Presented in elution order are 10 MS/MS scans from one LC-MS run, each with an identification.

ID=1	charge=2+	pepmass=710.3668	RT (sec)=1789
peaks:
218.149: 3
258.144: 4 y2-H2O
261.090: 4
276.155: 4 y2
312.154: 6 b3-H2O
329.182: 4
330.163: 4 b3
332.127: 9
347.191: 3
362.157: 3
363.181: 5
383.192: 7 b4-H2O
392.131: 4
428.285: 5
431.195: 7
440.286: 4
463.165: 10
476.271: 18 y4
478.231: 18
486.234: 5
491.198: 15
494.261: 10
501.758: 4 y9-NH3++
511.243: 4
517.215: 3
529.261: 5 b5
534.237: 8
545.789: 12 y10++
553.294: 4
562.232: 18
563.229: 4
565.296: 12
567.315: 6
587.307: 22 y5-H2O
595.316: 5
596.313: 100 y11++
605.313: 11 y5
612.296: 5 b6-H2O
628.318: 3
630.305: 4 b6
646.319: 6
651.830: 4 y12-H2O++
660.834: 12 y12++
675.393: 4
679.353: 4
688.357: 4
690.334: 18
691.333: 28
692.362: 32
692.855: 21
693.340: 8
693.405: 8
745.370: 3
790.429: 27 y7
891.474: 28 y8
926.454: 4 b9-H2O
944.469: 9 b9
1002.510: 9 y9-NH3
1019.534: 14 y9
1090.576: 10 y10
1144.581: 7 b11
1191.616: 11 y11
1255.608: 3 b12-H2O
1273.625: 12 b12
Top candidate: VETAQTGKESLEK - confident, 99%
Chemical formula: C59H102N16O24; Calculated mass: 1418.7253 Da; Explained intensity: 53%; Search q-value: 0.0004; Observed mass: 1418.719 Da

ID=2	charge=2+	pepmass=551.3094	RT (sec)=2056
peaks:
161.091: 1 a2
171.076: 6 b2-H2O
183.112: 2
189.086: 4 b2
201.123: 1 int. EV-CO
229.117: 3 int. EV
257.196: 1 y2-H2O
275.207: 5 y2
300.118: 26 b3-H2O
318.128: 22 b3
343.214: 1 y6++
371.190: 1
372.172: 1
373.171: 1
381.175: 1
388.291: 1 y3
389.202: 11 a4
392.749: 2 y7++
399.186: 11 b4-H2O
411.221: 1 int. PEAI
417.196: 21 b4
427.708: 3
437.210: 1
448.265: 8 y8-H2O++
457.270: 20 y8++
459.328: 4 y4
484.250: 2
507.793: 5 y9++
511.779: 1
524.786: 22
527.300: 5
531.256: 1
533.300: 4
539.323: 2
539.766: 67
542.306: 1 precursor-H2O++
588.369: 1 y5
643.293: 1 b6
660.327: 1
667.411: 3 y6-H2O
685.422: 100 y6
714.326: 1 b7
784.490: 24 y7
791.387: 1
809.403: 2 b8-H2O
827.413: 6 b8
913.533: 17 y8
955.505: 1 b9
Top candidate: STEVPEAIKK - confident, 99%
Chemical formula: C48H84N12O17; Calculated mass: 1100.6077 Da; Explained intensity: 72%; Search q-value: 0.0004; Observed mass: 1100.604 Da

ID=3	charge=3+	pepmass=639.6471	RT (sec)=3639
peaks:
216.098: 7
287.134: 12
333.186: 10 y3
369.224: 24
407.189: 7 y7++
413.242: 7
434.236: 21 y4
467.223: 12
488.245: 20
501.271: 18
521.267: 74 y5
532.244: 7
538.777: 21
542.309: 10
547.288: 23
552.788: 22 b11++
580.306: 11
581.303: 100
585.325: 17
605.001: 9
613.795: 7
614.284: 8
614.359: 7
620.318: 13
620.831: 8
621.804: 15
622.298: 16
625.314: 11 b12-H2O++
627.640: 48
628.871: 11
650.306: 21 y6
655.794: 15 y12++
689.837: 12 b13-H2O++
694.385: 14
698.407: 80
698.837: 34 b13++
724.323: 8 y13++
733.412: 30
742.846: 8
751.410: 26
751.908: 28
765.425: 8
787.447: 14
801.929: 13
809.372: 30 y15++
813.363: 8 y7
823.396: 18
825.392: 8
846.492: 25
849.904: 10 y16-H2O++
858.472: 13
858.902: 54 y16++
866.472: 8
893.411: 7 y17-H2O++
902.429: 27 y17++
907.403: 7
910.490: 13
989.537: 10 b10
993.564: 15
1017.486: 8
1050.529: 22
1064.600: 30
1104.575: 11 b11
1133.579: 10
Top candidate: ISVGIHPDGLDYESTTGR - confident, 99%
Chemical formula: C82H129N23O30; Calculated mass: 1915.9276 Da; Explained intensity: 32%; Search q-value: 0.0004; Observed mass: 1915.919 Da

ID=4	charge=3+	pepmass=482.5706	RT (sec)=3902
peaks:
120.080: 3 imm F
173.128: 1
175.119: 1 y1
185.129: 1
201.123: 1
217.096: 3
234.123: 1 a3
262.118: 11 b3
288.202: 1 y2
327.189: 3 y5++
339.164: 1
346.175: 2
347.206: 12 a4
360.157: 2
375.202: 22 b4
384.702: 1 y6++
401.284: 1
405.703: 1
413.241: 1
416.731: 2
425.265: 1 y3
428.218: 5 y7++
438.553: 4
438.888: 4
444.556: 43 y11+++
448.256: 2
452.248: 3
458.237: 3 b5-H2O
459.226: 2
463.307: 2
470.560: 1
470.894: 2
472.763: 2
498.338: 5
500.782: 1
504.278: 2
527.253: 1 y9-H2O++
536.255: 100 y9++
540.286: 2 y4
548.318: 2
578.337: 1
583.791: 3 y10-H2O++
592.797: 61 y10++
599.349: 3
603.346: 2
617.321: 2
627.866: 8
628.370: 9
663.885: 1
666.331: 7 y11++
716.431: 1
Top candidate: GGFITDSDLDHLR - confident, 99%
Chemical formula: C62H96N18O22; Calculated mass: 1444.6947 Da; Explained intensity: 79%; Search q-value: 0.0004; Observed mass: 1444.690 Da

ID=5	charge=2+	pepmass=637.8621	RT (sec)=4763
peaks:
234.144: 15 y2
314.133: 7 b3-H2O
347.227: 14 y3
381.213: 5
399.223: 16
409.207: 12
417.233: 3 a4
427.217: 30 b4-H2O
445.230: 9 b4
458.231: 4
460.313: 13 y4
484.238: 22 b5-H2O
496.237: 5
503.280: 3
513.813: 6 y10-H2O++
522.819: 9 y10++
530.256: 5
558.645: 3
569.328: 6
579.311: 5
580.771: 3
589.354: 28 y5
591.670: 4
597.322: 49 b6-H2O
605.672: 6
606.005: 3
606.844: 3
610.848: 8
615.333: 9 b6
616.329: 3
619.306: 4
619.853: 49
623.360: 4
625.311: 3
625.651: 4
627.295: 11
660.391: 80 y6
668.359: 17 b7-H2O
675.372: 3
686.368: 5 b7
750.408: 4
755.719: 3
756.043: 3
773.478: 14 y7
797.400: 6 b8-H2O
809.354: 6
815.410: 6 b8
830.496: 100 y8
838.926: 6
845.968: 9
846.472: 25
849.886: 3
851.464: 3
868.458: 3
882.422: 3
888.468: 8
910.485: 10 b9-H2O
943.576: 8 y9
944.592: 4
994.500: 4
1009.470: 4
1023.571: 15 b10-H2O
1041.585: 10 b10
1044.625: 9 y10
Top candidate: ETTIGLAEILSK - confident, 99%
Chemical formula: C56H99N13O20; Calculated mass: 1273.7129 Da; Explained intensity: 65%; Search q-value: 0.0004; Observed mass: 1273.710 Da

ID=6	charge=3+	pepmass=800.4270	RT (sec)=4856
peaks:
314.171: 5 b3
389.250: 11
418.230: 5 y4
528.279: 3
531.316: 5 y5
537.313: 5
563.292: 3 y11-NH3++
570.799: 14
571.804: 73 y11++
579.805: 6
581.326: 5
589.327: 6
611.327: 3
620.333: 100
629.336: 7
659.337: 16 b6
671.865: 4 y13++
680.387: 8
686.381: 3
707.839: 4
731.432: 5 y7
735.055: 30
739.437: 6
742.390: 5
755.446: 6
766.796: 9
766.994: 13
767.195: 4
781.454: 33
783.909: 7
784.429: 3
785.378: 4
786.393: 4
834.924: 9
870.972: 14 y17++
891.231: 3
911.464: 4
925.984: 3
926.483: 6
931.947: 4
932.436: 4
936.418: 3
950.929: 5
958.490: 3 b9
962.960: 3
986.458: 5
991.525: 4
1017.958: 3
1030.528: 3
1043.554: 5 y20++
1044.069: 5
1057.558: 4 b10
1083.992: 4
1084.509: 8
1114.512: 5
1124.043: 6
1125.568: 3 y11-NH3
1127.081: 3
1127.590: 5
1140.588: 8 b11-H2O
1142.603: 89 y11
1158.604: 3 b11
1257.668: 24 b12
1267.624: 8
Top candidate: LAEPFTPTTVTVPENASILEAAK - fairly confident, 90%
Chemical formula: C108H175N25O36; Calculated mass: 2398.2632 Da; Explained intensity: 40%; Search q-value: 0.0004; Observed mass: 2398.259 Da

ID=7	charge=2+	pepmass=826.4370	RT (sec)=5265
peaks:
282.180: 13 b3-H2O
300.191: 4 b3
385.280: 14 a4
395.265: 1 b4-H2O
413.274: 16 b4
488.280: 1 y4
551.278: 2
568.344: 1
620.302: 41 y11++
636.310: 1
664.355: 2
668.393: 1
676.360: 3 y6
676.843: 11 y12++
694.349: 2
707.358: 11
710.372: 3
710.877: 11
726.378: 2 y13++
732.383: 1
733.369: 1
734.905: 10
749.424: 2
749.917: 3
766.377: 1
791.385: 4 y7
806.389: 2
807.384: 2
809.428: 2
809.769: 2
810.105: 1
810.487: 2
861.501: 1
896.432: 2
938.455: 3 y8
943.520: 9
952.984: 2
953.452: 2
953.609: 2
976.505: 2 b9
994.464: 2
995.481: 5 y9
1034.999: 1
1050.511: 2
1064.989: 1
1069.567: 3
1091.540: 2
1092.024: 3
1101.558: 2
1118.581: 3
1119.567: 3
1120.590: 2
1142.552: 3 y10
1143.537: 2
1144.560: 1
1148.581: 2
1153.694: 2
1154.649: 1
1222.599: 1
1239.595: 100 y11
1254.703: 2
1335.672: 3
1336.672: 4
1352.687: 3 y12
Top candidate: ISVIPFGFDSTAIER - confident, 99%
Chemical formula: C76H118N18O23; Calculated mass: 1650.8617 Da; Explained intensity: 65%; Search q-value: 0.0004; Observed mass: 1650.859 Da

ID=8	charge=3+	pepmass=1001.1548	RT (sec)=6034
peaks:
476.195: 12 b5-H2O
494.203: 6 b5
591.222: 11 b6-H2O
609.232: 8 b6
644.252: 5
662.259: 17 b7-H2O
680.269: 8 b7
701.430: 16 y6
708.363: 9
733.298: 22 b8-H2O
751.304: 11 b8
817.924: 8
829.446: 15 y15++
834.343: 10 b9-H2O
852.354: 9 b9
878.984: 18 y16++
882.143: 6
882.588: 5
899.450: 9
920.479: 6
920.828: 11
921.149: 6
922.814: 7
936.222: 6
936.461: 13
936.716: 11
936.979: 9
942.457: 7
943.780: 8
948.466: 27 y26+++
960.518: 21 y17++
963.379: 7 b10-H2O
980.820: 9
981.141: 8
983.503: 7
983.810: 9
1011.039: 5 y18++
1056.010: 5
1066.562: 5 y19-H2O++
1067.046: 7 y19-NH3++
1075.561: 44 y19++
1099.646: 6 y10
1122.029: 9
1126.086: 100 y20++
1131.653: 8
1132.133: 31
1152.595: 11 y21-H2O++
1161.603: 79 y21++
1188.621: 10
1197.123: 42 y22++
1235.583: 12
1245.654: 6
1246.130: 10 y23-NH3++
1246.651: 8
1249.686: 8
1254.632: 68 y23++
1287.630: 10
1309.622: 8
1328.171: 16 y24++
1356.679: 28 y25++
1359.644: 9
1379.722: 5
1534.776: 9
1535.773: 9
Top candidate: GTMGFDAATETYVDMIQAGIIDPTKVTR - fairly confident, 90%
Chemical formula: C130H209N33O44S2; Calculated mass: 3000.4573 Da; Explained intensity: 68%; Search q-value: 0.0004; Observed mass: 3000.443 Da

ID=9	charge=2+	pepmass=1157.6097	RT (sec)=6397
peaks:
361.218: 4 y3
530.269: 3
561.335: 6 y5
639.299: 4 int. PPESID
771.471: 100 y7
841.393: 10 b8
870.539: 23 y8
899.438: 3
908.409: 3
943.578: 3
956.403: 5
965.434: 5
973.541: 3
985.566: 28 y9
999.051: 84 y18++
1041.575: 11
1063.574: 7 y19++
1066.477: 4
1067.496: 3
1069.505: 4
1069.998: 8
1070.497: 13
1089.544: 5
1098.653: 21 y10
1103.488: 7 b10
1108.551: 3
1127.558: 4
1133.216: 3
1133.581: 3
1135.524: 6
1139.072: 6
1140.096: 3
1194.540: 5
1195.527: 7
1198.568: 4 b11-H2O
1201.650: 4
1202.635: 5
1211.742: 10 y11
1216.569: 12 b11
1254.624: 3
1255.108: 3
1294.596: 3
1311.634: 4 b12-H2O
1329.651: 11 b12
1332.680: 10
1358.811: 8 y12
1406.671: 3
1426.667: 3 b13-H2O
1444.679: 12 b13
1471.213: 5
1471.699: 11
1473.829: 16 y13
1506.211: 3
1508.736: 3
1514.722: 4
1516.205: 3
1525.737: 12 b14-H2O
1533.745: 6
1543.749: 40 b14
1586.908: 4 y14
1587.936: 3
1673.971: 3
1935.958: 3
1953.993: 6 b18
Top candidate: TSEPPESIDFLLDVPLTVSVR - confident, 99%
Chemical formula: C104H168N24O35; Calculated mass: 2313.2104 Da; Explained intensity: 70%; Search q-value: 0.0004; Observed mass: 2313.205 Da

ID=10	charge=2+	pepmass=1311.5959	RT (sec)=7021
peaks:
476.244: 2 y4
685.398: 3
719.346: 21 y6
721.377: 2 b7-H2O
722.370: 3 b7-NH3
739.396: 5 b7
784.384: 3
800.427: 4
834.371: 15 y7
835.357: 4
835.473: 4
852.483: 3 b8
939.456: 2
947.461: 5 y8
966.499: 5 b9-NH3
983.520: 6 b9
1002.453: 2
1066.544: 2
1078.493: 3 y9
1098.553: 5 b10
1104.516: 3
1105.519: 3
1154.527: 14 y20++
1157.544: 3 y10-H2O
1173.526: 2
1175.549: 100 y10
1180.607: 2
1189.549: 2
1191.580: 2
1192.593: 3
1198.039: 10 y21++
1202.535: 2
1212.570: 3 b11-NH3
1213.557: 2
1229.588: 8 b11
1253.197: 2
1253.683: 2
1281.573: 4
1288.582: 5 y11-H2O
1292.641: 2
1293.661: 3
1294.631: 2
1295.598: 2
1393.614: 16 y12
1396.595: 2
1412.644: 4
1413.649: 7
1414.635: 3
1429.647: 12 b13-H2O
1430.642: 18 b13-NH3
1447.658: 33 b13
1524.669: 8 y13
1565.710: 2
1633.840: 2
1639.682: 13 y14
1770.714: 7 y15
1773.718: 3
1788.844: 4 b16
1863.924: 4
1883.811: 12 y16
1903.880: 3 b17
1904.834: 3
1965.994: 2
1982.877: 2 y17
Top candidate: NISPDLVLMDMSMPMIDGWEATR - fairly confident, 90%
Chemical formula: C112H180N28O36S4; Calculated mass: 2621.1998 Da; Explained intensity: 78%; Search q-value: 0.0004; Observed mass: 2621.177 Da

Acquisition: Cleaved with trypsin. Instrument: LTQ Orbitrap Velos; fragmentation: CID.